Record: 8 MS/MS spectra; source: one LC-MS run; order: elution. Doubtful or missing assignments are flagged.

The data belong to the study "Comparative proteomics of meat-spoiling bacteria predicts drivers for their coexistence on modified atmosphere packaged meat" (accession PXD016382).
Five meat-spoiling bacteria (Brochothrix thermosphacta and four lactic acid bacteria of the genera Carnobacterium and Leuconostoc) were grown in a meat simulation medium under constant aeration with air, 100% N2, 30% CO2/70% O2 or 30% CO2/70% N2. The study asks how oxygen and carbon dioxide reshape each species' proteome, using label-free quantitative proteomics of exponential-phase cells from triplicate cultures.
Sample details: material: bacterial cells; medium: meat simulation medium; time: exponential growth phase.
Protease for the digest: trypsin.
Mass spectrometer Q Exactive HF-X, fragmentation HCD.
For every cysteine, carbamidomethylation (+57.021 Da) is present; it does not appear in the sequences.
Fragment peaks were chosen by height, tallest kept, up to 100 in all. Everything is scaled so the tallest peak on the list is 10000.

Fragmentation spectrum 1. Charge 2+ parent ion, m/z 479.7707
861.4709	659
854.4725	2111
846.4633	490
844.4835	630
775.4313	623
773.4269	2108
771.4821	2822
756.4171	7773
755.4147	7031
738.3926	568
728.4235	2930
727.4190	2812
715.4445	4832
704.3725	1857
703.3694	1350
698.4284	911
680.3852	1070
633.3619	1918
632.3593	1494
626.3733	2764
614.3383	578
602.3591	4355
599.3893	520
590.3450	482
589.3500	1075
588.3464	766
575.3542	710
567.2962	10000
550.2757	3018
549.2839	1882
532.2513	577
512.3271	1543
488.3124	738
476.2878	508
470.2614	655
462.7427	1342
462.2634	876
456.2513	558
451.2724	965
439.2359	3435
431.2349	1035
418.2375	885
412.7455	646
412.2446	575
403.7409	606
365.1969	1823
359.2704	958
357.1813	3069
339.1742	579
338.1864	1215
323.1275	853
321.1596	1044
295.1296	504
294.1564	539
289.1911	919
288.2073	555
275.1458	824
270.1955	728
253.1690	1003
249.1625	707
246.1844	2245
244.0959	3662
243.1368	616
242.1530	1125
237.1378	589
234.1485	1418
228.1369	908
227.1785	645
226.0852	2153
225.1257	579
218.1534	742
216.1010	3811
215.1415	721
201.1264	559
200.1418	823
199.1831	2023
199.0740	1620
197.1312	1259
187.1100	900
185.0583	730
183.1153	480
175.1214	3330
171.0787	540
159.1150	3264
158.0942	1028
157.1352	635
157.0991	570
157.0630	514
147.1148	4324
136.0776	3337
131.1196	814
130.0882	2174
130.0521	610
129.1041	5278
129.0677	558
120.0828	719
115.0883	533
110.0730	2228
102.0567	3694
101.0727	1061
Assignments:
102.0567: immonium E
129.1041: y1-H2O
130.0882: y1-NH3
147.1148: y1
216.1010: a2
226.0852: b2-H2O
244.0959: b2
246.1844: y2
339.1742: b3-H2O
357.1813: b3
359.2704: y3
456.2513: int(NEIV)
488.3124: y4
602.3591: y5
715.4445: y6
844.4835: y7
Possible identities:
1) NELNEIVK	99%
Calculated monoisotopic mass: 957.5131 Da | Protein: ATP-dependent Clp protease ATP-binding subunit (RAK27_12115, A0AAW9JXQ5) | Protein positions: 727-734

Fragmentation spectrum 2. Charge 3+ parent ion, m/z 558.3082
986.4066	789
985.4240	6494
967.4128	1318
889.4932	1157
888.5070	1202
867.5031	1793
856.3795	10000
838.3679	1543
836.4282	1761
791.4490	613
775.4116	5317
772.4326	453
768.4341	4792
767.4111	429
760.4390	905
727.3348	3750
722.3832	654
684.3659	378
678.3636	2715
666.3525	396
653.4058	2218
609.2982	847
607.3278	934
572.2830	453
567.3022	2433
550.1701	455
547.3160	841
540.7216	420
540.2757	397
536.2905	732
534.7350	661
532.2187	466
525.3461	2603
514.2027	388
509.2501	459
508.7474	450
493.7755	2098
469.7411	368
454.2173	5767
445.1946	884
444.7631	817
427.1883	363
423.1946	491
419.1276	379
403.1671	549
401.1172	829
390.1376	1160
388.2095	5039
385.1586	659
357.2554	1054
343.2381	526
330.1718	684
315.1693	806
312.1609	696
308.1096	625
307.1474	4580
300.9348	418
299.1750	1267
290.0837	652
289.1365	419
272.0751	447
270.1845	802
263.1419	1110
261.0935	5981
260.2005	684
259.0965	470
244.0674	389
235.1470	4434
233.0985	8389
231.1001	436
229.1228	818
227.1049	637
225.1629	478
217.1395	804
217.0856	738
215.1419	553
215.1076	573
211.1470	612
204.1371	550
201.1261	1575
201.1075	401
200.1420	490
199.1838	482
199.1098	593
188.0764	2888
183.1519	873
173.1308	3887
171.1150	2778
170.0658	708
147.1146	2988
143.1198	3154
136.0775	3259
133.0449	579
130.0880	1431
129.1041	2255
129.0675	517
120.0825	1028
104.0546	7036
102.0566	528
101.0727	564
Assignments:
101.0727: immonium Q
102.0566: a1
120.0825: immonium F
129.1041: y1-H2O
130.0880: y1-NH3
147.1146: y1
536.2905: y5
607.3278: y6
666.3525: b6-H2O
678.3636: y7
684.3659: b6
767.4111: b7-H2O
772.4326: y15 2+
791.4490: y8
888.5070: y9
Possible identities:
1) EKEPTVTPLAAGQGFK	90%
Calculated monoisotopic mass: 1671.8832 Da | Protein: ABC transporter substrate-binding protein (RAK27_07270, A0AAW9K511) | Protein positions: 198-213
Likely interfering peptide: MEECIFCK [z=2] - b2 261.0935, y2 307.1474, b3 390.1376, y3 454.2173, b4 550.1701, y4 567.3022, y5 727.3348, y6 856.3795, y7 985.4240

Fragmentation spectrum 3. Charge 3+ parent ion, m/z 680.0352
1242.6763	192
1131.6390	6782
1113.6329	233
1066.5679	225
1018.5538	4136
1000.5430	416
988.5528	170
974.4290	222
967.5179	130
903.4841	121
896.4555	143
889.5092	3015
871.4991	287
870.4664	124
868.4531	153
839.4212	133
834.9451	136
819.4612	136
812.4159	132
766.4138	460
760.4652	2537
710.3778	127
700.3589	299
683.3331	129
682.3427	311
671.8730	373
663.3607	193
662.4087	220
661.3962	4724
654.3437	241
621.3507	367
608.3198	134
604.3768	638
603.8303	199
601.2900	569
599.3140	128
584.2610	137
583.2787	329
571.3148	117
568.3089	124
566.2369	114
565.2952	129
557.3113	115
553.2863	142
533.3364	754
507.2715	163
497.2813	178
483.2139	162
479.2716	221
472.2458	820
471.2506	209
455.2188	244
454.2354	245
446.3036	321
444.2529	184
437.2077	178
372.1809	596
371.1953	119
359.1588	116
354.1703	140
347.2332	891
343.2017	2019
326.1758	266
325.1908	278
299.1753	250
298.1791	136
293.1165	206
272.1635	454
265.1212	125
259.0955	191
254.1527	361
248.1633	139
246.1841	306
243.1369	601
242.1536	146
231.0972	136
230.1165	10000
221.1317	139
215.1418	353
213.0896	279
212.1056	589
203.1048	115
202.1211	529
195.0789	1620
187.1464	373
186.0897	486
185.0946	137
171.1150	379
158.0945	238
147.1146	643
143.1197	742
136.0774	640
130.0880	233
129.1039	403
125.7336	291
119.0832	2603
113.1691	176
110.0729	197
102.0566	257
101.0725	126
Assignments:
102.0566: immonium E
110.0729: immonium H
129.1039: y1-H2O
130.0880: y1-NH3
136.0774: immonium Y
147.1146: y1
158.0945: a2
186.0897: b2
248.1633: y2
299.1753: b3
507.2715: b5
568.3089: y10 2+
603.8303: y11 2+
710.3778: y6
766.4138: y14 2+
834.9451: y15 2+
839.4212: y7
870.4664: y16 2+
903.4841: b9
967.5179: y8
1000.5430: b10
Possible identities:
1) NALAHPLDAPAKEYEGLTK	90%
Calculated monoisotopic mass: 2037.0531 Da | Protein: GntR family transcriptional regulator (RAK27_00780, A0AAW9JU21) | Protein positions: 69-87

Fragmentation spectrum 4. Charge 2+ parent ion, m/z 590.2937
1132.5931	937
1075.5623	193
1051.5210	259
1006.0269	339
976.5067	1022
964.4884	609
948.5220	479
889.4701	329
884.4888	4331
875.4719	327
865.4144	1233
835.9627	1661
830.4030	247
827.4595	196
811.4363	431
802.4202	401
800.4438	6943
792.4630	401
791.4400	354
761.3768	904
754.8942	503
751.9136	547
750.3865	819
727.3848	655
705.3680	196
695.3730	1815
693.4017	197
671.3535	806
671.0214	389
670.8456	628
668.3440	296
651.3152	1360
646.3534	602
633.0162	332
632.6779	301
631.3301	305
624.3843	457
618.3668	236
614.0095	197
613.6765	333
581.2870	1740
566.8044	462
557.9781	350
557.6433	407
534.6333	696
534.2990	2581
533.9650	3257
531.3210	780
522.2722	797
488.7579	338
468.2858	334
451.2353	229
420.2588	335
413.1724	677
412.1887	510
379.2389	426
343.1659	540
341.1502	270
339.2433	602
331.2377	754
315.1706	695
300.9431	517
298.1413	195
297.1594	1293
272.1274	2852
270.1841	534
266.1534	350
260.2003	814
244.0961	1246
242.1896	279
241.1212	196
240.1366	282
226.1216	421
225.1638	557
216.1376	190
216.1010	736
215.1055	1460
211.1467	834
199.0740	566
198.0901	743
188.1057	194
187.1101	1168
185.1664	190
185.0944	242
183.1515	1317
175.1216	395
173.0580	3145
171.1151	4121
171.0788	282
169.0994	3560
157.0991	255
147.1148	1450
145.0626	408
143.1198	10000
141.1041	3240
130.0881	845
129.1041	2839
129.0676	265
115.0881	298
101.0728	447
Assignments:
101.0728: a1
175.1216: y1
188.1057: a2
198.0901: b2-H2O
199.0740: b2-NH3
216.1010: b2
297.1594: b3-H2O
298.1413: b3-NH3
315.1706: b3
412.1887: b4-H2O
413.1724: b4-NH3
451.2353: y3
522.2722: y4
581.2870: prec-H2O 2+
651.3152: y5
750.3865: y6
865.4144: y7
964.4884: y8
1051.5210: y9
Possible identities:
1) QSVDVEAFER	90%
Calculated monoisotopic mass: 1178.5568 Da | Protein: LXG domain-containing protein (RAK27_02910, A0AAW9JZ42) | Protein positions: 110-119

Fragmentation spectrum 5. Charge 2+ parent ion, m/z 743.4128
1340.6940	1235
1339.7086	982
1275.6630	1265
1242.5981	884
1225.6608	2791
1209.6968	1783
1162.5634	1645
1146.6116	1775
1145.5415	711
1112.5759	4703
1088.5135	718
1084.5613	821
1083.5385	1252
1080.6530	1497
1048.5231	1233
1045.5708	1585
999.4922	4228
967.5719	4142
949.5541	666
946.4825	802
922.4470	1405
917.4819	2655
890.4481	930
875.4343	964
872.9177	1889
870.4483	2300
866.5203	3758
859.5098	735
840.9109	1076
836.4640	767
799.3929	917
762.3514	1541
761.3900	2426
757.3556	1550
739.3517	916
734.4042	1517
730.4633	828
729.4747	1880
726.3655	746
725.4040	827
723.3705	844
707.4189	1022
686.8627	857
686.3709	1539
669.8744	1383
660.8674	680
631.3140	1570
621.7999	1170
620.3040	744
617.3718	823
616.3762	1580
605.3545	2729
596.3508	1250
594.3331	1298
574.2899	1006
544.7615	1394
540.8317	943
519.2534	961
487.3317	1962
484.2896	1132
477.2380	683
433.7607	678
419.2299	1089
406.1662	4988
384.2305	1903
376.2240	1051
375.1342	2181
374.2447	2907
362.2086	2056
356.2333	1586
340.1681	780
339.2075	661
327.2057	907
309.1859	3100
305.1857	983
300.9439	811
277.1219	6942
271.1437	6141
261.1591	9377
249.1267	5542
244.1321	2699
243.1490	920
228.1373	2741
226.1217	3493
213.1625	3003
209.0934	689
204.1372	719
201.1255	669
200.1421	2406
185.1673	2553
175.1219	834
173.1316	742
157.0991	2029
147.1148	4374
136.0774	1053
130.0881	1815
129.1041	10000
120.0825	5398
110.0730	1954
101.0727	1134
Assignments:
110.0730: immonium H
120.0825: immonium F
129.1041: y1-H2O
130.0881: y1-NH3
147.1148: y1
200.1421: int(IN-CO)
228.1373: int(IN)
243.1490: y2-H2O
244.1321: y2-NH3
249.1267: a2
261.1591: y2
277.1219: b2
356.2333: y3-H2O
374.2447: y3
406.1662: b3
433.7607: y7 2+
484.2896: y8 2+
487.3317: y4
519.2534: b4
540.8317: y9 2+
596.3508: y10-H2O 2+
605.3545: y10 2+
616.3762: y5
620.3040: b5
660.8674: y11-H2O 2+
669.8744: y11 2+
734.4042: prec-H2O 2+
739.3517: b6-H2O
757.3556: b6
866.5203: y7
870.4483: b7
949.5541: y8-H2O
967.5719: y8
999.4922: b8
1080.6530: y9
1112.5759: b9
1209.6968: y10
1225.6608: b10
1339.7086: b11
Possible identities:
1) FEELTHLEIINK	99%
Calculated monoisotopic mass: 1484.7875 Da
Likely interfering peptide: IVINMGVGDAVSNAK [z=2] - b2 213.1625, y4 419.2299, y8 761.3900, y10 917.4819, y11 1048.5231, y12 1162.5634

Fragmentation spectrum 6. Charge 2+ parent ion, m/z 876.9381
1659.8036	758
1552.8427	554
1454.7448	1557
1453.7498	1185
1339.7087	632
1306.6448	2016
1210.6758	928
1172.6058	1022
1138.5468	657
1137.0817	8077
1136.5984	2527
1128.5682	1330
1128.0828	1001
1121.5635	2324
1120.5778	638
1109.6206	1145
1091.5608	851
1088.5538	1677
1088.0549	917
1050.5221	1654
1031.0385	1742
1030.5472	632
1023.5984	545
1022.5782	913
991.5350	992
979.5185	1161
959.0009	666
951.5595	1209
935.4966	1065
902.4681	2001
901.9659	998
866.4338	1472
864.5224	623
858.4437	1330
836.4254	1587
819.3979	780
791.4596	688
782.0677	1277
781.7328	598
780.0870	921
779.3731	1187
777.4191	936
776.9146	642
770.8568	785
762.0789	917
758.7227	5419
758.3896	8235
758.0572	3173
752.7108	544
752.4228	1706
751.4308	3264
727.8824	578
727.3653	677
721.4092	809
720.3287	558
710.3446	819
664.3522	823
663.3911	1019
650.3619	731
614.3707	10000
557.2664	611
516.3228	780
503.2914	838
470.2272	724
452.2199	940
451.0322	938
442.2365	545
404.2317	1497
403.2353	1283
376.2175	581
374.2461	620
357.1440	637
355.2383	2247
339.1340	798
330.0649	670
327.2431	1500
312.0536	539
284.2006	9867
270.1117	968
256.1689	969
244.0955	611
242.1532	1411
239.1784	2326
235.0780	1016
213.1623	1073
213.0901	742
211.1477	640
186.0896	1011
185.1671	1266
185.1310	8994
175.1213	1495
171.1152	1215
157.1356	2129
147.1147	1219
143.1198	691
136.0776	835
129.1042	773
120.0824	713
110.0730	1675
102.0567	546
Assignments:
102.0567: immonium E
120.0824: immonium F
129.1042: y1-H2O
147.1147: y1
185.1671: a2
213.1623: b2
374.2461: y3
503.2914: y4
650.3619: y5
770.8568: y14 2+
819.3979: y7-NH3
836.4254: y7
935.4966: y8
1050.5221: y9
1121.5635: y10
1306.6448: y12
Possible identities:
1) VLSM[Oxidation]GQADVDAFENLK	90%
Calculated monoisotopic mass: 1751.8400 Da | Protein: PTS system mannose-specific EIIAB component (RAK27_14615, A0AAW9JTM5) | Protein positions: 282-297

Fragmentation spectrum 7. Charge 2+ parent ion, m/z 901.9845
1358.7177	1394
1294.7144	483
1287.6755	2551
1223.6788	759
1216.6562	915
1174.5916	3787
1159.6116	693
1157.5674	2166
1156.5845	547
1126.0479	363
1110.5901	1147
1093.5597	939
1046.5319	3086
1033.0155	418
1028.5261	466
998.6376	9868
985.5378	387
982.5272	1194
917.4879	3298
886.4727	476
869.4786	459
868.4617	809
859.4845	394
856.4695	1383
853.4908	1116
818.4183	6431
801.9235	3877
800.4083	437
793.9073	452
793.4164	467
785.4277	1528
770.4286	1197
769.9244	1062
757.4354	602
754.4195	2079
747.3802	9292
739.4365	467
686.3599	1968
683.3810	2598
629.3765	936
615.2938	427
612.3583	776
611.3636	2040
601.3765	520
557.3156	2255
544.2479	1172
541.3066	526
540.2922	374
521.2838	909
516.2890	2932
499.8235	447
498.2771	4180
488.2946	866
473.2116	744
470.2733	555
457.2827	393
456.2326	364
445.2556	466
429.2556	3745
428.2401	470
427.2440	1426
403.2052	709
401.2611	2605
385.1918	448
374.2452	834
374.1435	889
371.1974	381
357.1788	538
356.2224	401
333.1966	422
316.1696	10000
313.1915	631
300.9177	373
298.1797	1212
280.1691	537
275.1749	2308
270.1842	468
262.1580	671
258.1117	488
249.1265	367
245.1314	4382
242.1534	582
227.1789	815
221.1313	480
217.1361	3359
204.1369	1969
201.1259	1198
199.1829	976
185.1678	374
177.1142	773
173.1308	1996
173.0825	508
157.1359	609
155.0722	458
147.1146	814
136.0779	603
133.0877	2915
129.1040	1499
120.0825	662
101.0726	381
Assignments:
101.0726: immonium Q
120.0825: immonium F
129.1040: y1-H2O
147.1146: y1
173.1308: a2
201.1259: b2
204.1369: y2
217.1361: int(PF-CO)
242.1534: int(IQ)
245.1314: int(PF)
258.1117: int(QE)
270.1842: a3
275.1749: y3
280.1691: b3-H2O
298.1797: b3
313.1915: int(AIQ)
316.1696: int(PFA)
357.1788: int(QEV)
371.1974: int(IQE)
374.1435: int(PEM[Oxidation])
374.2452: y4
427.2440: b4-H2O
429.2556: int(LPFA)
457.2827: y5-CH4SO
473.2116: int(PEM[Oxidation]V)
488.2946: a5
498.2771: b5-H2O
516.2890: b5
521.2838: y5
544.2479: int(PEM[Oxidation]VA)
557.3156: int(PFAIQ)
601.3765: a6
611.3636: b6-H2O
629.3765: b6
683.3810: y7-CH4SO
686.3599: int(PFAIQE)
747.3802: y7
754.4195: y8-CH4SO
757.4354: b7
769.9244: y15-CH4SO 2+
770.4286: y15-CH4SO 2+ M+1
793.4164: y15-NH3 2+
800.4083: y8-H2O
801.9235: y15 2+
818.4183: y8
853.4908: y9-CH4SO
868.4617: b8-H2O
886.4727: b8
917.4879: y9
982.5272: y10-CH4SO
1028.5261: y10-H2O
1046.5319: y10
1110.5901: y11-CH4SO
1156.5845: y11-H2O
1157.5674: y11-NH3
1174.5916: y11
1223.6788: y12-CH4SO
1287.6755: y12
1294.7144: y13-CH4SO
1358.7177: y13
Possible identities:
1) SLPFAIQEVAPEM[Oxidation]VAGK	99%
Calculated monoisotopic mass: 1801.9284 Da

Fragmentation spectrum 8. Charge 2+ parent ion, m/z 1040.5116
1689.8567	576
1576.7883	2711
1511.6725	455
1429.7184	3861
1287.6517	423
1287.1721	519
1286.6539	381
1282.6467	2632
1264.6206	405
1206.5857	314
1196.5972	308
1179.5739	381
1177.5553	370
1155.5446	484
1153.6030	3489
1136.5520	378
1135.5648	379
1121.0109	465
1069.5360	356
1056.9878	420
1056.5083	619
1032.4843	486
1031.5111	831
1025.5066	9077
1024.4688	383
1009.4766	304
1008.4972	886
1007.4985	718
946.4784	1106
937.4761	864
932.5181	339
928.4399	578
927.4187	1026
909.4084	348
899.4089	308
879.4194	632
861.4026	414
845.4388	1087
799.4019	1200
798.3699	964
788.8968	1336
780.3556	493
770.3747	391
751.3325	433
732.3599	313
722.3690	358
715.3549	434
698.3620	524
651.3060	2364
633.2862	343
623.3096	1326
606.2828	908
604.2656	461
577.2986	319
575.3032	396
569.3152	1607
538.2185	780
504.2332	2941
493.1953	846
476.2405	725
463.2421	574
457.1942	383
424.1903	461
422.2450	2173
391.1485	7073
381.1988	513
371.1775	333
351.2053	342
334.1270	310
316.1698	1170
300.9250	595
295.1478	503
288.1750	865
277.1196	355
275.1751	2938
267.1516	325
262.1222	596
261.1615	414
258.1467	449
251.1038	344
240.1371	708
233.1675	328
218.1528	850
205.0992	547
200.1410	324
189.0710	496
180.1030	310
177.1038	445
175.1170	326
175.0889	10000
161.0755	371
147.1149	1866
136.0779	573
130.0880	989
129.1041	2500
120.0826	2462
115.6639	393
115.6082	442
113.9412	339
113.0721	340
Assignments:
120.0826: immonium F
129.1041: y1-H2O
130.0880: y1-NH3
147.1149: y1
177.1038: int(FG-CO)
200.1410: y2-H2O
205.0992: int(FG)
218.1528: y2
233.1675: int(LF-CO)
258.1467: y3-NH3
261.1615: int(LF)
267.1516: int(FF-CO)
275.1751: y3
277.1196: int(FE)
295.1478: int(FF)
334.1270: int(M[Oxidation]W)
391.1485: b3
422.2450: y4
424.1903: int(FFE)
476.2405: a4
504.2332: b4
569.3152: y5
604.2656: int(PETEF)
623.3096: a5
651.3060: b5
698.3620: y6
770.3747: a6
788.8968: y13 2+
798.3699: b6
799.4019: y7
845.4388: y14 2+
909.4084: b7-H2O
927.4187: b7
1007.4985: y9-H2O
1008.4972: y9-H2O M+1
1025.5066: y9
1031.5111: prec-H2O 2+
1153.6030: y10
1282.6467: y11
1429.7184: y12
1576.7883: y13
Possible identities:
1) GM[Oxidation]WLFFEKPETEFFGAK	50%
2) GMW[Oxidation]LFFEKPETEFFGAK	45%
Same sequence; the site is what is uncertain.
Protein: Aldehyde-alcohol dehydrogenase (adhE, A0AAW9JXB7) | Protein positions: 564-580